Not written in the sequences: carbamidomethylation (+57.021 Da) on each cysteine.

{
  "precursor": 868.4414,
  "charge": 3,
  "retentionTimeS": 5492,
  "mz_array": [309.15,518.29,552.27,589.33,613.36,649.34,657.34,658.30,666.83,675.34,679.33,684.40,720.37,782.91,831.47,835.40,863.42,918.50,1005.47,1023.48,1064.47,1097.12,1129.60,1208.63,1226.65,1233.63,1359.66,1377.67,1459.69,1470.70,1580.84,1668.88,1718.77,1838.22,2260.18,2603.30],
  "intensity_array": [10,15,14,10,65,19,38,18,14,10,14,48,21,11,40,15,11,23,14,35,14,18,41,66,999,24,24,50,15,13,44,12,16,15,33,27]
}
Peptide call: LLSGFMADTSPLGSPPNSFAPLVER
P(correct): 99%
Formula: C117H183N29O36S
Monoisotopic mass: 2602.3101 Da
Precursor error: -3.0 ppm
Matched intensity: 87%
Bonds covered: 13 of 24
Source protein: Alpha-2-macroglobulin-like (LOC109108327, A0A8C1N7A8)
Residues whose order the peaks leave open: L1-F5, T9-S10, P11-L12, P16-N17, P21-R25
Peaks accounted for:
309.15: internal PPN
518.29: b5
613.36: y5
649.34: b6
657.34: y12^2
684.40: y6
720.37: b7
831.47: y7
835.40: b8
918.50: y8
1005.47: b10-18
1023.48: b10
1129.60: y10
1208.63: y11-18
1226.65: y11
1233.63: b12
1359.66: b14-18
1377.67: b14
1580.84: y15
2603.30: parent

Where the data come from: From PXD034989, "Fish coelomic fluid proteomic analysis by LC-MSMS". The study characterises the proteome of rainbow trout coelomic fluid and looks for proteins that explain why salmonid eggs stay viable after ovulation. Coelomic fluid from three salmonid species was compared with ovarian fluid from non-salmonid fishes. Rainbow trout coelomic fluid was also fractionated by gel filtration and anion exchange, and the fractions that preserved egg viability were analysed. The proteins were cleaved with trypsin. Run on timsTOF Pro.